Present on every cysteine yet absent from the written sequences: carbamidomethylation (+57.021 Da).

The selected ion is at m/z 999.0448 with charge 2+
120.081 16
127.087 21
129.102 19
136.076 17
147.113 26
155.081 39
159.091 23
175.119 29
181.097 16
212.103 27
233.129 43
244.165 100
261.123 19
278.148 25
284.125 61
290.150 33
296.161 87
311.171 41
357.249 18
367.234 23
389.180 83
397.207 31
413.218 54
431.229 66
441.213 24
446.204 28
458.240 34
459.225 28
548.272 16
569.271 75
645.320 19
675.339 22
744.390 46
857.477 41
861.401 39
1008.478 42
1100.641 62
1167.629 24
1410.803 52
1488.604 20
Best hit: [Formyl]-IGPYQPNVPVGIDYVIPK, less likely
Peaks accounted for:
y1-H2O	129.102
imm Y	136.076
y1	147.113
b2-H2O	181.097
y2	244.165
b3-H2O	278.148
b3	296.161
internal PNV	311.171
y3	357.249
internal PVGI	367.234
internal PYQ	389.180
a4	431.229
b4-H2O	441.213
internal GPYQ	446.204
b4	459.225
b5-H2O	569.271
y10	1100.641
y13	1410.803

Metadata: Sampled organism(s): Homo sapiens. The digestion used trypsin. Instrument: Q Exactive Plus; fragmentation: HCD.